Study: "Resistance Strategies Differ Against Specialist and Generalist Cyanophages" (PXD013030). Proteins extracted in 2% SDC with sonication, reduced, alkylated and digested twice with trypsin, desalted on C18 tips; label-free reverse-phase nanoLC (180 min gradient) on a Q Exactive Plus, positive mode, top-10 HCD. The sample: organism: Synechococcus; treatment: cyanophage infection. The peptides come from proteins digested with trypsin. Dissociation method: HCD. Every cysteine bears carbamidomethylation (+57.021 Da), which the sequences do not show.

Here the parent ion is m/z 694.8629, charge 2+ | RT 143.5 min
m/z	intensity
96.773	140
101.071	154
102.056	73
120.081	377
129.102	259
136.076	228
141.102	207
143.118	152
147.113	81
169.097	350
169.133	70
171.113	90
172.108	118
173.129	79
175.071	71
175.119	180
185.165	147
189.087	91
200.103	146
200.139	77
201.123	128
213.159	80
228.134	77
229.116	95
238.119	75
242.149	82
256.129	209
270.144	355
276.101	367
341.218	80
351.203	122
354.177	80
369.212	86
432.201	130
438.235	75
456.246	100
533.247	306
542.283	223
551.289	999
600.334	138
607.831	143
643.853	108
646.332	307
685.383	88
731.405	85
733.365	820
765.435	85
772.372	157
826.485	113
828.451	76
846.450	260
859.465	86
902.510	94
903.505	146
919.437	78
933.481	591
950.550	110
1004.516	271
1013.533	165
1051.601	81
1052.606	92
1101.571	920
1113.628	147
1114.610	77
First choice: SSLPASLSLTRPC
Estimated confidence: 0.99
Modifications: only the fixed ones
Calculated monoisotopic mass: 1387.7129 Da
Mass error: -1.2 ppm
Bond coverage: 10 of 12
Neutral mass: 1387.711 Da
Specificity: one end was not made by the enzyme
Order taken from the database: P12-C13
Fragment annotation:
internal PA-CO: 141.102
internal PA: 169.097
internal SL-CO: 173.129
b2: 175.071
internal SL: 201.123
internal PAS-H2O: 238.119
internal PAS: 256.129
b3-H2O: 270.144
y2: 276.101
internal SLPA: 369.212
y3: 432.201
b5-H2O: 438.235
b5: 456.246
y4: 533.247
y10-H2O++: 542.283
y10++: 551.289
y11++: 607.831
y5: 646.332
y6: 733.365
y7: 846.450
y8: 933.481
y9: 1004.516
y10: 1101.571
b11: 1113.628